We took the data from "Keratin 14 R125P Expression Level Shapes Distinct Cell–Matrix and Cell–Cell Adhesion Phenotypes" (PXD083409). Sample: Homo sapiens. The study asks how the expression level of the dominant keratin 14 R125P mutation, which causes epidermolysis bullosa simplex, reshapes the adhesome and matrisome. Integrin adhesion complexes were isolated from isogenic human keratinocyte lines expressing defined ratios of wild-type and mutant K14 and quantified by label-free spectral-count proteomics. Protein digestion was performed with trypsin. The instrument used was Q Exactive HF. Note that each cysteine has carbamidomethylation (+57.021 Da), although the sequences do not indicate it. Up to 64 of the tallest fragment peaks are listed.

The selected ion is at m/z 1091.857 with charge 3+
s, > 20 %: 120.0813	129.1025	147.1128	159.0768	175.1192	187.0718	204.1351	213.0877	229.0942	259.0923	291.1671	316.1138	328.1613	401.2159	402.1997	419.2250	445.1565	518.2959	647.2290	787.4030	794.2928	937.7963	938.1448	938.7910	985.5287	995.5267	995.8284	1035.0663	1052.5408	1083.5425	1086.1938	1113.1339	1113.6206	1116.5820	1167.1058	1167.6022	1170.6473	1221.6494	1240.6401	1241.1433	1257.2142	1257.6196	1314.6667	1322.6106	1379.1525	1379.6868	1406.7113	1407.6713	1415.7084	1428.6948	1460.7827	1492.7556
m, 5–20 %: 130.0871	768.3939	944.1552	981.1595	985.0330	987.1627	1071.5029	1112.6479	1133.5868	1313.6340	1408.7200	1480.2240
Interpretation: DAEEW[+15.9949]FFTKTEELNREVATNSELVQSGK (confidence 90%)
Molecular formula: C142H217N37O52
Calculated monoisotopic mass: 3272.5473 Da
Intensity explained: 48%
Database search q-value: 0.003
Protein match: Keratin, type I cytoskeletal 14 (KRT14, P02533)
Protein positions: 301-328
Measured neutral mass: 3272.549 Da
Explained peaks: 120.0813 imm F | 129.1025 y1-H2O | 130.0871 y1-NH3 | 147.1128 y1 | 159.0768 a2 | 187.0718 b2 | 204.1351 y2 | 291.1671 y3 | 316.1138 b3 | 401.2159 y4-H2O | 402.1997 y4-NH3 | 419.2250 y4 | 445.1565 b4 | 518.2959 y5 | 647.2290 b5 | 794.2928 b6 | 1052.5408 y19++ | 1086.1938 prec-NH3+++ | 1116.5820 y20++ | 1133.5868 y11 | 1167.1058 y21++ | 1167.6022 y21++ 13C | 1240.6401 y22++ | 1241.1433 y22++ 13C | 1406.7113 y24-NH3++